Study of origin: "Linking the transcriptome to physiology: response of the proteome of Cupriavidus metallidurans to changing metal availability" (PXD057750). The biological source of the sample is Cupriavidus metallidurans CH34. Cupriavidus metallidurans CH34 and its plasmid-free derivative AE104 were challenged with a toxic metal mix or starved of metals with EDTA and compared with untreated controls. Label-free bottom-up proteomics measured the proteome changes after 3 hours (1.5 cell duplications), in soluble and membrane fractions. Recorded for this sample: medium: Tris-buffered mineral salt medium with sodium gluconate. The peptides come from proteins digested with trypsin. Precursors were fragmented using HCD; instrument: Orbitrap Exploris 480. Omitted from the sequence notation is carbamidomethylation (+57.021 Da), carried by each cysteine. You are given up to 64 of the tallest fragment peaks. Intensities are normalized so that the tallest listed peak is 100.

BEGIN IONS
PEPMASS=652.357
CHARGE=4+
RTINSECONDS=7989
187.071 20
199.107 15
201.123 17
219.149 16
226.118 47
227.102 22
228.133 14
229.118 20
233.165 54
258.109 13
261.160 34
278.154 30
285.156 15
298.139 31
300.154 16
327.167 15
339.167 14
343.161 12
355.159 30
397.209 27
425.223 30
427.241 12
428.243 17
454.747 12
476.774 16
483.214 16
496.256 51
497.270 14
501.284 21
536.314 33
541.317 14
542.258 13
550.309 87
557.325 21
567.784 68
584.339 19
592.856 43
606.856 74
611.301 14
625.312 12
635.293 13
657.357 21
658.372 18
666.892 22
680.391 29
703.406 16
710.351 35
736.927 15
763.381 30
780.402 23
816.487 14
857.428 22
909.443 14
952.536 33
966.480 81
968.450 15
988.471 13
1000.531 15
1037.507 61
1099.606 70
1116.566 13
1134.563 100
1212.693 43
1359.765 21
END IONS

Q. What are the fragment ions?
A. 278.154 y2 +MK, 425.223 y3 +F, 496.256 y4 +A, 780.402 y7 +QGV, 909.443 y8 +E, 966.480 y9 +G, 1037.507 y10 +A, 1134.563 y11 +P, 567.784 y11^2, 428.243 b4, 427.241 b8^2, 952.536 b9 +V, 476.774 b9^2, 1099.606 b10 +F, 550.309 b10^2, 1212.693 b11 +L, 606.856 b11^2, 1359.765 b12 +F, 680.391 b12^2, 736.927 b13^2 +L, 763.381 y7-NH3, 1116.566 y11-H2O, 187.071 int. DA, 199.107 int. PE-CO, 226.118 int. PAG, 227.102 int. PE, 228.133 int. GVA, 233.165 int. FL-CO, 258.109 int. EQ, 261.160 int. FL, 285.156 int. QGV, 298.139 int. PEA, 300.154 int. EAV, 355.159 int. PAGE, 397.209 int. PEAV, 657.357 int. PEAVFL

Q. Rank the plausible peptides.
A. {"IKDAKPEAVFLFLPAGEQGVAFMK": "99%"}